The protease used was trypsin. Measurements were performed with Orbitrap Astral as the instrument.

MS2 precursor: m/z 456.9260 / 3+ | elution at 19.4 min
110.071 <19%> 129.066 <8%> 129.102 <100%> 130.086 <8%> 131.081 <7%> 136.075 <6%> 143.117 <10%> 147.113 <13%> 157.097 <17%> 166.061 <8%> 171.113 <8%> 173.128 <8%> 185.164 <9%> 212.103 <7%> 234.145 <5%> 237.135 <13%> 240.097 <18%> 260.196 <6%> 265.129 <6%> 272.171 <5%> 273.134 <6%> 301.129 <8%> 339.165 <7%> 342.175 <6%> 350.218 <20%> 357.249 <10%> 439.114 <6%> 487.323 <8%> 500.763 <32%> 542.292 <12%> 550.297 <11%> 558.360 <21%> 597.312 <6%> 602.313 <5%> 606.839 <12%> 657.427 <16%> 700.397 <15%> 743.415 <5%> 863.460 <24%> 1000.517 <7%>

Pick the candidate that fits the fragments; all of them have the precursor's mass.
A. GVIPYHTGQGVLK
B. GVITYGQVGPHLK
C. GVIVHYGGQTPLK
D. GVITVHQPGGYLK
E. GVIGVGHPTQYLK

C, peptide GVIVHYGGQTPLK. Matched b and y ions by option: 5 for A, 5 for B, 10 for C, 5 for D and 5 for E.

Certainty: high, 99%
Interpreted peaks:
110.071  Imm-H
129.102  a2
130.086  y1-NH3
136.075  Imm-Y
147.113  y1
157.097  b2
237.135  internal VH
260.196  y2
273.134  internal HY-CO
301.129  internal HY
350.218  internal IVH
357.249  y3
500.763  y9++
550.297  y10++
606.839  y11++
700.397  y7
863.460  y8
1000.517  y9